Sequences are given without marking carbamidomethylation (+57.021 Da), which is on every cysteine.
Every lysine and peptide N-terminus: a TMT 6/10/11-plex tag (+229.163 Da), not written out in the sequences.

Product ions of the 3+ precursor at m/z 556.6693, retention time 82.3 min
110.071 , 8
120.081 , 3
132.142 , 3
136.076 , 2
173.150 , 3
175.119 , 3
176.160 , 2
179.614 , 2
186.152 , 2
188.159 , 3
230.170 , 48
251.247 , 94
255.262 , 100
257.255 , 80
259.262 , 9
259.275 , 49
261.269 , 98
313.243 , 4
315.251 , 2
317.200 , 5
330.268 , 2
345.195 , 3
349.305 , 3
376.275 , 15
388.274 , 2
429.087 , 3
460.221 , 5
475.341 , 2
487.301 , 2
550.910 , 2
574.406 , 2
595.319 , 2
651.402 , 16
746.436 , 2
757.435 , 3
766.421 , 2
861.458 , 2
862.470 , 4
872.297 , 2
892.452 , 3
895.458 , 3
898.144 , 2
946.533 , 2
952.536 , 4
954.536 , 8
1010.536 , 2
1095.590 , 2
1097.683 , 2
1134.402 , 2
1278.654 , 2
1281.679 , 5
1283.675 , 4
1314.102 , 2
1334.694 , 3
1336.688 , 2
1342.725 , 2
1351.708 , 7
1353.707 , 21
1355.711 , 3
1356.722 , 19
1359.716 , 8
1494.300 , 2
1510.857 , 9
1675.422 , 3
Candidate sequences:
1) SVKEDFQK, 90%
PTMs: only the fixed ones
Elemental formula: C67[13C]12H129N14[15N]3O21
Mass error: -0.1 ppm
Share of listed intensity explained: 13%
Bonds covered: 5 of 7
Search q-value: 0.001
Source protein: Uncharacterized protein (MGAL_10B065112, A0A8B6FZZ5)
Protein positions: 755-762
Order not shown by the fragments: V2-K3, F6-Q7
Ions assigned:
  230.170 tag ion
  651.402 y3
  376.275 y1
  317.200 b1
  120.081 Imm-F
  895.458 y5
  766.421 y4
  487.301 y2-NH3
  388.274 a2

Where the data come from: Taxonomy: Mytilus galloprovincialis. Sample conditions: run type: fraction series; material: gills; mixed conditions: control, solvent control (acetone) and TDCPP 10 µg/L at 7 and 28 days; extract: high pH reversed-phase peptide fraction; fraction: fraction 5. Protease used: trypsin. Mass spectrometer: LTQ Orbitrap Elite.